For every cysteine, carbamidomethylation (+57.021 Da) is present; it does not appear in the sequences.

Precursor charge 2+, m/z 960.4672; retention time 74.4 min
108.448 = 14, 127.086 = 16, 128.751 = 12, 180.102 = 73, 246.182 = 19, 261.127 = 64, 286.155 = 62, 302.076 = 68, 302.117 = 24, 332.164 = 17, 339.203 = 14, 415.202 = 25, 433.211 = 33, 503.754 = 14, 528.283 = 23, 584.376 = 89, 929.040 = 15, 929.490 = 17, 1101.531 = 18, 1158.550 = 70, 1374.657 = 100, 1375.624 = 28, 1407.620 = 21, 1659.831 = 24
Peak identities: 246.182 -> y2 | 261.127 -> b2 | 332.164 -> b3 | 339.203 -> internal PLQ | 415.202 -> b4-H2O | 433.211 -> b4 | 528.283 -> b5-H2O | 584.376 -> y5 | 929.490 -> y8 | 1101.531 -> y10 | 1158.550 -> y11 | 1374.657 -> y13 | 1659.831 -> y16
Rank 1: LM[Oxidation]ATLSEGGDDETPLQVK 99%
Modified residues: oxidation on M2; Molecular formula: C80H134N20O32S; Monoisotopic mass: 1918.9194 Da; Bonds covered: 9 of 17; Precursor neutral mass: 1918.920 Da

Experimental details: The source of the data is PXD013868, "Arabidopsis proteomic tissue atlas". Sample from Arabidopsis thaliana. Recorded for this sample: strain: Columbia-0; genotype: wild type. Digestion enzyme: trypsin. Which instrument and fragmentation? Q Exactive HF and HCD.